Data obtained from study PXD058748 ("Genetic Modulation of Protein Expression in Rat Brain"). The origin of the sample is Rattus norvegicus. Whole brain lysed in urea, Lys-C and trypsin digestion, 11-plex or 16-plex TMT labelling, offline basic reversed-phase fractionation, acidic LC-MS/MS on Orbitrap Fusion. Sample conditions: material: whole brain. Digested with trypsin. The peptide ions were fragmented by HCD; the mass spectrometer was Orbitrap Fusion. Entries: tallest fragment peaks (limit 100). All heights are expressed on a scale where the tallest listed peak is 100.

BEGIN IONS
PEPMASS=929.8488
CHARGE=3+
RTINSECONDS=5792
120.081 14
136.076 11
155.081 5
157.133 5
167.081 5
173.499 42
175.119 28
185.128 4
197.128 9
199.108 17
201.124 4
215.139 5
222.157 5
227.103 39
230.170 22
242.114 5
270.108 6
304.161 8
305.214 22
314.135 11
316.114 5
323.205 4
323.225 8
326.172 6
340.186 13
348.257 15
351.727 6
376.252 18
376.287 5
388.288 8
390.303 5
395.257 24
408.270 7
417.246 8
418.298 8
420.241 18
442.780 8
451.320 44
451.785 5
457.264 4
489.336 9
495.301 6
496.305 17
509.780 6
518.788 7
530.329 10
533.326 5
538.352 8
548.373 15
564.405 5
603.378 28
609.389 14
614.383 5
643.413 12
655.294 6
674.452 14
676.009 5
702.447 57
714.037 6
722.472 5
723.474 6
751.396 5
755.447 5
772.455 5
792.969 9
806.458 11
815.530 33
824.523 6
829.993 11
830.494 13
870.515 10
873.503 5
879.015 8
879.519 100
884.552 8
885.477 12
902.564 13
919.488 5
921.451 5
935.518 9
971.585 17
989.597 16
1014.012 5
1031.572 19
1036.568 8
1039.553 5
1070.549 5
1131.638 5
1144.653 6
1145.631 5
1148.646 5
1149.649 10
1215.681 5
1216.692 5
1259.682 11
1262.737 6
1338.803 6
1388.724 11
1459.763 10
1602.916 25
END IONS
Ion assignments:
* 175.119 = y1 +R
* 304.161 = y2 +E
* 417.246 = y3 +L
* 530.329 = y4 +L
* 643.413 = y5 +I
* 772.455 = y6 +E
* 873.503 = y7 +T
* 1031.572 = y9 +TG
* 1144.653 = y10 +L
* 1259.682 = y11 +D
* 1388.724 = y12 +E
* 1459.763 = y13 +A
* 376.252 = b1 +(tmtpro)-A
* 489.336 = b2 +I
* 603.378 = b4 +GG
* 702.447 = b5 +V
* 815.530 = b6 +I
* 902.564 = b7 +S
* 989.597 = b8 +S
* 1215.681 = b10 +PE
* 884.552 = b7-H2O
* 971.585 = b8-H2O
* 348.257 = a1
* 674.452 = a5
* 314.135 = int(SPE)
* 316.114 = int(AED)
* 340.186 = int(PEL)
* 457.264 = int(TEIL)
* 655.294 = int(PELAED)
* 305.214 = cleaved tag
* 1216.692 = b10 13C
Putative peptide: (tmtpro)-AIGGVISSPELAEDLTGTEILLER
Probability correct: 0.99
Alternative assignments: none found
Modified residues: a TMTpro tag on the N-terminus | Elemental formula: C116[13C]7H208N28[15N]2O42 | Monoisotopic mass: 2786.5238 Da | Bonds covered: 20 of 23 | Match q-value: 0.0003 | Protein's organism: Rattus norvegicus | Measured neutral mass: 2786.525 Da